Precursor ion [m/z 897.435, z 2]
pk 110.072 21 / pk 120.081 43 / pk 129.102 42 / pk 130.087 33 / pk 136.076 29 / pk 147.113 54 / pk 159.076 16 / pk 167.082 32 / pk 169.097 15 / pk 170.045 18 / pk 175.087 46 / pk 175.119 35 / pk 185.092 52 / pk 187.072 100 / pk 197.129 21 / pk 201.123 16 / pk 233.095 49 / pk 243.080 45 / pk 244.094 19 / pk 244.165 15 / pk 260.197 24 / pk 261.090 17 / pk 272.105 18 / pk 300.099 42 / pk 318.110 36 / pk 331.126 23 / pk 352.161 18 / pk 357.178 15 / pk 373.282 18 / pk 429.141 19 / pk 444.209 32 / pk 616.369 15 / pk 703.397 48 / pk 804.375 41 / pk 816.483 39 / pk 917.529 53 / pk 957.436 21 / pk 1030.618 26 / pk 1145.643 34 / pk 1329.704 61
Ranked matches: {"EMGEW(+15.99)DLTLSNELIK": 0.99}
Mods: oxidation on W5 | Chemical formula: C78H124N18O28S | Calculated mass: 1792.8553 Da
Peak identities: 129.102 = y1-H2O | 130.087 = y1-NH3 | 147.113 = y1 | 159.076 = internal-GE-CO | 187.072 = internal-GE | 201.123 = internal-LS | 233.095 = a2 | 243.080 = b2-H2O | 244.094 = internal-NE | 260.197 = y2 | 261.090 = b2 | 300.099 = b3-H2O | 318.110 = b3 | 331.126 = internal-SNE | 357.178 = internal-NEL | 373.282 = y3 | 429.141 = b4-H2O | 444.209 = internal-LSNE | 616.369 = y5 | 703.397 = y6 | 816.483 = y7 | 917.529 = y8 | 1030.618 = y9 | 1145.643 = y10 | 1329.704 = y11-H2O

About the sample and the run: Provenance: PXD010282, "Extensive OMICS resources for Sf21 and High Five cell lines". The study's record names Spodoptera frugiperda and Trichoplusia ni. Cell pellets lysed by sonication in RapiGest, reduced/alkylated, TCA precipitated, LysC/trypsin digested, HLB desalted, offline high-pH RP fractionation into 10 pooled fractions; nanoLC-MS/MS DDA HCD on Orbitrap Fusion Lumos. Experimental condition: strain: Sf21; material: cells; extract: tryptic peptides, high pH reversed-phase prefractionated; method: MaxQuant Andromeda peak list, HCD FTMS. The enzyme used for digestion was trypsin. Multiply charged fragments may be listed at their singly charged m/z, since the data were charge-deconvoluted.